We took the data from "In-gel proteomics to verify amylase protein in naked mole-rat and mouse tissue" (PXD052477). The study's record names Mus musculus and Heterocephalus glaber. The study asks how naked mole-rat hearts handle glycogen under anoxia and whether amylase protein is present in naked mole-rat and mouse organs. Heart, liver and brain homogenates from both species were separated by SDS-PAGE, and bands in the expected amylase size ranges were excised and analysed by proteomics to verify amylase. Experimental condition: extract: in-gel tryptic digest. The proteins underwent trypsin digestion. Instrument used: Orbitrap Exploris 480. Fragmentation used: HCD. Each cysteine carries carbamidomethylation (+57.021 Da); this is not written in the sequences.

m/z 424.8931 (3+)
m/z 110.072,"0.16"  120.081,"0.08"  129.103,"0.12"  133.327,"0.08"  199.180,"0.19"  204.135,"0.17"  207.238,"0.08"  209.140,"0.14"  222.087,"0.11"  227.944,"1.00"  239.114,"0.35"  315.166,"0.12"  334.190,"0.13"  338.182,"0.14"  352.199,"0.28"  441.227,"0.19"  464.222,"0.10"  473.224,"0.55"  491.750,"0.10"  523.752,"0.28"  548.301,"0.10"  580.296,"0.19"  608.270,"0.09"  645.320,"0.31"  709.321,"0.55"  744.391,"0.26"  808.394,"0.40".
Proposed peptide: ILTHVTEM(+15.99)QGK, probability 99%
Mods: oxidation on M8
Chemical formula: C54H93N15O18S
Theoretical neutral mass: 1271.6544 Da
Backbone bonds with an ion: 7 of 10
Protein: SUN domain-containing protein 2 (SUN2, G5AYT8)
Residues: 508-518
Species: Heterocephalus glaber
Residues whose order the peaks leave open: E7-Q9, G10-K11
Fragment ions: 204.14 -> y2, 608.27 -> y5, 709.32 -> y6, 808.39 -> y7, 473.22 -> y8^2, 523.75 -> y9^2, 580.30 -> y10^2, 129.10 -> y1-H2O, 315.17 -> y3-NH3, 645.32 -> y6-CH4SO, 744.39 -> y7-CH4SO, 441.23 -> y8-CH4SO^2, 464.22 -> y8-H2O^2, 491.75 -> y9-CH4SO^2, 199.18 -> a2, 239.11 -> internal-TH, 334.19 -> internal-LTH-H2O, 338.18 -> internal-THV, 352.20 -> internal-LTH, 110.07 -> imm(H)